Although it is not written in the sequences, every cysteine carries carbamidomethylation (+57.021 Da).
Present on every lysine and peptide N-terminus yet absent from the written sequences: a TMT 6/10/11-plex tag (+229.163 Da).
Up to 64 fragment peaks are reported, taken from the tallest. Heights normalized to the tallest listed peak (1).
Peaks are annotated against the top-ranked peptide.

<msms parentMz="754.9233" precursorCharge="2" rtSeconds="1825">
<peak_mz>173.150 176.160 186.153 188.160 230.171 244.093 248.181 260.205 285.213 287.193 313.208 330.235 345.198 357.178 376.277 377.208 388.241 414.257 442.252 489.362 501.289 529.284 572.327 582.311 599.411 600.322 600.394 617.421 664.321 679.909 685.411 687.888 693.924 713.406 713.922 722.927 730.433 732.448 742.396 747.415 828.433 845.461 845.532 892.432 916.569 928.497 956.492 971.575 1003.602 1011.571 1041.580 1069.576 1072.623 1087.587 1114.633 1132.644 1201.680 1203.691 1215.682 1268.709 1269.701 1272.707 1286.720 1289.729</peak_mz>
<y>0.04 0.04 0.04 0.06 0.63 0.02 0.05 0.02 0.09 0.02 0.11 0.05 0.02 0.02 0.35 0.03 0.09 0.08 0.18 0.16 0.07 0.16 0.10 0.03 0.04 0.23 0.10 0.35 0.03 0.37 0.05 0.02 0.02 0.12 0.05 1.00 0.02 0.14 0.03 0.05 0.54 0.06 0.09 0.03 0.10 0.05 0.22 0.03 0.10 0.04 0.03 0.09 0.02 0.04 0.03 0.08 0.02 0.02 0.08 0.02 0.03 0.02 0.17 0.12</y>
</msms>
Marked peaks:
- 376.277: y1
- 489.362: y2
- 617.421: y3
- 732.448: y4
- 845.532: y5
- 916.569: y6
- 1003.602: y7
- 1132.644: y8
- 377.208: b1
- 664.321: b4
- 892.432: b6
- 599.411: y3-H2O
- 600.394: y3-NH3
- 1114.633: y8-H2O
- 442.252: b2-CH4SO
- 529.284: b3-CH4SO
- 600.322: b4-CH4SO
- 713.406: b5-CH4SO
- 828.433: b6-CH4SO
- 956.492: b7-CH4SO
- 1069.576: b8-CH4SO
- 722.927: prec-CH4SO(2+)
- 357.178: LDQ internal
- 230.171: whole tag
Suggested sequence: M[+15.9949]ESALDQLK - 0.99
Mods: oxidation on M1
Monoisotopic mass: 1507.8322 Da
Error: -0.1 ppm
Matched intensity: 68%
Backbone bonds with an ion: 8 of 8
Protein: Transaldolase (Taldo1, Q9EQS0)
Organism: Rattus norvegicus

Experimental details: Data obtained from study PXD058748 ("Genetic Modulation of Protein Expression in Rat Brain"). In terms of species, the sample is from Rattus norvegicus. The sample: material: whole brain. Digestion was done with trypsin. Instrument = Orbitrap Fusion; fragmentation = HCD.